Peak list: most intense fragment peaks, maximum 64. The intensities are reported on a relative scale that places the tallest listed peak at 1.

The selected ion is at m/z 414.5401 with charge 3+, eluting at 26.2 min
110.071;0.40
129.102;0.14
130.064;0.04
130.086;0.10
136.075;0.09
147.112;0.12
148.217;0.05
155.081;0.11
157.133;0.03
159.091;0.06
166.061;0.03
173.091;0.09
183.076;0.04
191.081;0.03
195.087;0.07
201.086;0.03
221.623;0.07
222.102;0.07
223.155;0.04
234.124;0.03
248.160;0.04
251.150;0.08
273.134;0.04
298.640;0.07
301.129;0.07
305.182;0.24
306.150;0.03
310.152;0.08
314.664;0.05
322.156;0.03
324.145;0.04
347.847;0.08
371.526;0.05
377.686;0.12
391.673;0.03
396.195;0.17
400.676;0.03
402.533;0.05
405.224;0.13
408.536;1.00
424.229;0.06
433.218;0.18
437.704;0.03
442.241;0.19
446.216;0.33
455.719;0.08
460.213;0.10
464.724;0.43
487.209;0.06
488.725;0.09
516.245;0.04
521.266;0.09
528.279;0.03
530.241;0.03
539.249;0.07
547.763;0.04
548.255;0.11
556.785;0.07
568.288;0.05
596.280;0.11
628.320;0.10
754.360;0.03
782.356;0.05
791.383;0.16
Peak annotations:
  147.112 y1
  248.160 y2
  305.182 y3
  442.241 y4
  221.623 y4^2
  628.320 y5
  314.664 y5^2
  791.383 y6
  396.195 y6^2
  464.724 y7^2
  310.152 y7^3
  521.266 y8^2
  347.847 y8^3
  556.785 y9^2
  371.526 y9^3
  201.086 b2
  548.255 b9^2
  129.102 y1-H2O
  130.086 y1-NH3
  424.229 y4-H2O
  306.150 y5-NH3^2
  455.719 y7-H2O^2
  183.076 b2-H2O
  433.218 b4-H2O
  596.280 b5-H2O
  782.356 b6-H2O
  460.213 b7-H2O^2
  488.725 b8-H2O^2
  539.249 b9-H2O^2
  173.091 a2
  408.536 precursor-H2O^3
  195.087 internal HG
  223.155 internal LH-CO
  251.150 internal LH
  273.134 internal HY-CO
  301.129 internal HY
  324.145 internal WH
  487.209 internal HYW
  110.071 imm(H)
  136.075 imm(Y)
  159.091 imm(W)
ID: EALHYWHGTK 99%
PTMs: none; Formula: C58H80N16O15; Calculated monoisotopic mass: 1240.5989 Da; Intensity explained: 78%; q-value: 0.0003

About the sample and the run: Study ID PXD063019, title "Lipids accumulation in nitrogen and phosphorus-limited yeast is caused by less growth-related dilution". The study's record names Yarrowia lipolytica and Rhodotorula toruloides. Experimental condition: strain: IFO0880; material: cells; method: label-free data-dependent acquisition, Orbitrap Fusion Lumos. The peptides come from proteins digested with trypsin. Which fragmentation method? HCD.